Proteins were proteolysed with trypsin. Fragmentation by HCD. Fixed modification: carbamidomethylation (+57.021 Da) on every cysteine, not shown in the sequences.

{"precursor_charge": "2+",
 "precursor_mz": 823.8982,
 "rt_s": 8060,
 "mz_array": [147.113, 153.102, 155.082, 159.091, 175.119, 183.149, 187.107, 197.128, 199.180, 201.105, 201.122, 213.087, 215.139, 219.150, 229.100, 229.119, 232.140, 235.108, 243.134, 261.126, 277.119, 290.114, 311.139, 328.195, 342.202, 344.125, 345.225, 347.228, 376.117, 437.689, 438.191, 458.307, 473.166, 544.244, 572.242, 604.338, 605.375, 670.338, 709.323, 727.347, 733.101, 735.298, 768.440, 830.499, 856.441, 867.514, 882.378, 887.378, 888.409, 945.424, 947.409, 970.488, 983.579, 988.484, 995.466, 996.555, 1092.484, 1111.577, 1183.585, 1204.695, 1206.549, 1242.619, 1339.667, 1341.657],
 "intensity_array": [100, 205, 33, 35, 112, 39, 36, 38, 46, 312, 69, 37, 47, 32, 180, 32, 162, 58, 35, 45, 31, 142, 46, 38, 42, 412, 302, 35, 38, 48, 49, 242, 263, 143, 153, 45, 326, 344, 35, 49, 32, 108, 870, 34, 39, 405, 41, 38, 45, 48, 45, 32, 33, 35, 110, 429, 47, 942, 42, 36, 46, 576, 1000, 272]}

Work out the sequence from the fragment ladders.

A precursor at m/z 823.8982 with charge 2+ means a neutral mass of 1645.782 Da.

y-ion series, C-terminus onward, starting at 19.018 (water plus a proton):
y1 175.119: +156.101 = R
y2 232.140: +57.021 = G
y3 345.225: +113.085 = L/I
y4 458.307: +113.082 = L/I
y5 605.375: +147.068 = F
y6 768.440: +163.065 = Y
y7 867.514: +99.074 = V
y8 996.555: +129.041 = E
y9 1111.577: +115.022 = D
y10 1242.619: +131.042 = M
y11 1339.667: +97.048 = P
From the last y ion to the whole peptide (MH+): 307.12 = a stretch of undetermined residues

From these steps alone: [gap 307.12]PMDEVYFLLGR. Each L may be isoleucine.

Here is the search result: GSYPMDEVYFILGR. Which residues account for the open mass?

307.12: GSY, 307.117 by calculation
Peptide mass: 1645.781 Da (calculated).

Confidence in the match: 0.99
Fragment assignments:
y1 175.119
y2 232.140
y3 345.225
y4 458.307
y5 605.375
y6 768.440
y7 867.514
y8 996.555
y9 1111.577
y10 1242.619
y11 1339.667
y11^2 670.338
y3-NH3 328.195
b3-H2O 290.114
PM-CO internal 201.105
EV-CO internal 201.122
PM internal 229.100
EV internal 229.119
YP internal 261.126
YF internal 311.139
PMD internal 344.125
MDE internal 376.117
PMDE internal 473.166
PMDEV internal 572.242
PMDEVY internal 735.298